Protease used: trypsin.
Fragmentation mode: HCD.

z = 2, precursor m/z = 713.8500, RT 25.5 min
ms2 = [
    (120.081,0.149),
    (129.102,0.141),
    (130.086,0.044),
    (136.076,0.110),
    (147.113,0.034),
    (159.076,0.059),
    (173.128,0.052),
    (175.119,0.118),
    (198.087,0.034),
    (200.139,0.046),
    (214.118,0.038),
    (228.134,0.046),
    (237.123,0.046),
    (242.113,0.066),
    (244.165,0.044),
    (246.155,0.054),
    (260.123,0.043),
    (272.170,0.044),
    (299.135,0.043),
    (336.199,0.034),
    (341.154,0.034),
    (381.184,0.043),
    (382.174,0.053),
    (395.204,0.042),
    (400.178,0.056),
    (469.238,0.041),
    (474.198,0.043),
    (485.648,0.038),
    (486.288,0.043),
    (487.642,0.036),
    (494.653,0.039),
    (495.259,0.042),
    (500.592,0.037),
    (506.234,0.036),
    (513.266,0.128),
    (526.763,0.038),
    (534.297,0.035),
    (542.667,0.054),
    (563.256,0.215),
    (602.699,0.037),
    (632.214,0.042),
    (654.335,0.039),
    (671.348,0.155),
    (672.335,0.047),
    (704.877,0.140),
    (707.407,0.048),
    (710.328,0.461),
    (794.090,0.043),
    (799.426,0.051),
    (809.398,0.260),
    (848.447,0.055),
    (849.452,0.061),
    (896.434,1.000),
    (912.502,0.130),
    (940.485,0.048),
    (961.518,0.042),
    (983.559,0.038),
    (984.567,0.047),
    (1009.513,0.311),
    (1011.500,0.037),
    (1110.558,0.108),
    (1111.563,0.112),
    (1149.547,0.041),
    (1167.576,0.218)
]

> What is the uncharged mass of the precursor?
It is 1425.685 Da, since (m/z − 1.00728) × 2 gives that value.

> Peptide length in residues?
The peptide is 14 residues long.

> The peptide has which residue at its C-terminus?
Arginine (R)

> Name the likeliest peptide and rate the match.
1. TGTGTLSVFGMQ[Deamidated]AR (0.99)

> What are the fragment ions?
120.081	imm F
159.076	b2
175.119	y1
242.113	b3-H2O
246.155	y2
260.123	b3
299.135	b4-H2O
400.178	b5-H2O
506.234	y4
513.266	b6-H2O
563.256	y5
710.328	y6
809.398	y7
896.434	y8
1009.513	y9
1110.558	y10
1111.563	y10 13C
1167.576	y11

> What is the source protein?
Thymidylate synthase (TYMS, P04818), residues 51 to 64.